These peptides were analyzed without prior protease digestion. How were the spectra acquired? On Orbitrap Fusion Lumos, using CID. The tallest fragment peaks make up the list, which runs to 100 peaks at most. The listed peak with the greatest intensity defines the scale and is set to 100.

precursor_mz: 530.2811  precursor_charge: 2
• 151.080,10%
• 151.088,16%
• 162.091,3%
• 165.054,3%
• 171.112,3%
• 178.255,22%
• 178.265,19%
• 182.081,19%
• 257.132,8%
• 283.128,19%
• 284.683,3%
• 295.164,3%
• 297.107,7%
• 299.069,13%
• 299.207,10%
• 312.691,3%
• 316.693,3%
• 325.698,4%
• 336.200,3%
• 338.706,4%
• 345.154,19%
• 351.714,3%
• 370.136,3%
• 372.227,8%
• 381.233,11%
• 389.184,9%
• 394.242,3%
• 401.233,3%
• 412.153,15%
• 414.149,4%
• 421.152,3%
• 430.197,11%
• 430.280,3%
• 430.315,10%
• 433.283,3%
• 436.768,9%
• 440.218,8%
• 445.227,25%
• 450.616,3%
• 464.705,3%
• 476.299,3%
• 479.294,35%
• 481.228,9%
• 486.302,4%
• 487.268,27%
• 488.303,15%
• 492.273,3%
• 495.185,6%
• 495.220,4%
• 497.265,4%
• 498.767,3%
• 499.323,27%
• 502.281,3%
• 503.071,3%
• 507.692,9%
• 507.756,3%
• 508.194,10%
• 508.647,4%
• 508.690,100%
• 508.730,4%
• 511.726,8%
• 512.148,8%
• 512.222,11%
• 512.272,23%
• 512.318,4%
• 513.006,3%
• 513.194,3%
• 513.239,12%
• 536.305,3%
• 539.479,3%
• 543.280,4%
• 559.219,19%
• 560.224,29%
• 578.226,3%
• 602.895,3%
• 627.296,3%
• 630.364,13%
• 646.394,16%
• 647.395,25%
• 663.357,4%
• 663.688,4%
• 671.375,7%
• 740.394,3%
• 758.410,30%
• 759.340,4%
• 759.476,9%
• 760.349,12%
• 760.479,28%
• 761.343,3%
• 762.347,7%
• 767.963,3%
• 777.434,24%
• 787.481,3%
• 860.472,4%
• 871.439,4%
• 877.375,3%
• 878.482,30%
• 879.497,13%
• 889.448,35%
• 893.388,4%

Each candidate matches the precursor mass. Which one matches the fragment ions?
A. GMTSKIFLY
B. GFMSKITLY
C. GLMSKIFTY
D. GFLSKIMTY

C
Matched b and y ions: 3 for A, 3 for B, 13 for C and 5 for D.

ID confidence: firm, 99%
Ions assigned:
* 182.08 = y1
* 283.13 = y2
* 430.20 = y3
* 543.28 = y4
* 671.38 = y5
* 758.41 = y6
* 889.45 = y7
* 445.23 = y7++
* 171.11 = b2
* 389.18 = b4
* 630.36 = b6
* 777.43 = b7
* 878.48 = b8
* 740.39 = y6-H2O
* 871.44 = y7-H2O
* 860.47 = b8-H2O